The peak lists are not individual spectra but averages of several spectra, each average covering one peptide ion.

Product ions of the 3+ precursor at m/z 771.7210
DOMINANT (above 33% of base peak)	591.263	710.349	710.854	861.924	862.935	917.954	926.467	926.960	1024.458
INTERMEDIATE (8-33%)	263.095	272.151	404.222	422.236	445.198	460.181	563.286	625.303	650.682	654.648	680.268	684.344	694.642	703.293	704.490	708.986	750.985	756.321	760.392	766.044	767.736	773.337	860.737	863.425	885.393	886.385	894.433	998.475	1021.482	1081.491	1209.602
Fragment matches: {"263.095": "b2", "422.236": "internal PNPL", "445.198": "b4-H2O", "591.263": "b5", "684.344": "y18^3", "710.349": "y12^2", "710.854": "y12^2 iso1", "766.044": "parent-NH3^3", "861.924": "y15^2", "885.393": "y7", "886.385": "y7 iso1", "894.433": "b8", "998.475": "y8"}
Ranked matches:
1. FN(deam)SLQGFVPNPLLSPAHWC(cam)K [70%]
2. FNSLQ(deam)GFVPNPLLSPAHWC(cam)K [20%]

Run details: The sample analysed here came from Zea mays. MS/MS fragmentation: CID.